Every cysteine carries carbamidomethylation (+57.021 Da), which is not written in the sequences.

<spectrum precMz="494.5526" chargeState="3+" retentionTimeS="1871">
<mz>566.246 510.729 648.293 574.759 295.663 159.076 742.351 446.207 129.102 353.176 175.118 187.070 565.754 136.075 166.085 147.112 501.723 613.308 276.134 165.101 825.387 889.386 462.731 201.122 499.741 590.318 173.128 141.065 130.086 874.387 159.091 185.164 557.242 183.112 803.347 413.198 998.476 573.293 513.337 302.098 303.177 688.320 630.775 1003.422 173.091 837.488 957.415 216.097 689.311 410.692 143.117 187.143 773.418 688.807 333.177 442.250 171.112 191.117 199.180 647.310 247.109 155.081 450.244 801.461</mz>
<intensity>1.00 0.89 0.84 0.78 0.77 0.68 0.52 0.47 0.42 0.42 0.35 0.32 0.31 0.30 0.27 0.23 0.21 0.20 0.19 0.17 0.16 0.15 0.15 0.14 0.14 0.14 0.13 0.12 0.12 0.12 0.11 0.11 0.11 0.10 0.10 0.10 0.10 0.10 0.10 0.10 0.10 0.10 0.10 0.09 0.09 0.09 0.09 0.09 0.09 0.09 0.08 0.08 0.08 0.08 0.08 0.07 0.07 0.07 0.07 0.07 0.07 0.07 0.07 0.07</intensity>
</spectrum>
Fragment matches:
- 159.076: a2
- 175.118: y1
- 187.070: b2
- 276.134: int. FQ
- 295.663: y4^2
- 302.098: int. ADD
- 303.177: y2
- 353.176: y5^2
- 410.692: y6^2
- 442.250: y3-NH3
- 446.207: y7^2
- 501.723: y8-H2O^2
- 510.729: y8^2
- 565.754: y9-H2O^2
- 566.246: y9-NH3^2
- 573.293: y4-NH3
- 574.759: y9^2
- 590.318: y4
- 648.293: y10^2
- 688.320: y5-NH3
- 803.347: y6-NH3
- 874.387: y7-NH3
- 1003.422: y8-NH3
Sequence: DAFQEADDMRQR
Confidence: very high, 99%
Calculated mass: 1480.6365 Da
Precursor mass error: -0.4 ppm
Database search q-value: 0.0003
Order not shown by the fragments: D1-A2, M9-R10

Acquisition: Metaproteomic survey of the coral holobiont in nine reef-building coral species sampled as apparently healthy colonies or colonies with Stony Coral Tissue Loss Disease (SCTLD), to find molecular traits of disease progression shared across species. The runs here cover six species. Coral skeleton with tissue was lysed in 5% SDS by brushing and tip sonication, then reduced (DTT), alkylated (CAA) and trypsin-digested on micro S-traps; label-free bottom-up LC-MS/MS on an Orbitrap Fusion Lumos. The digestion used trypsin. Recorded on Orbitrap Fusion Lumos.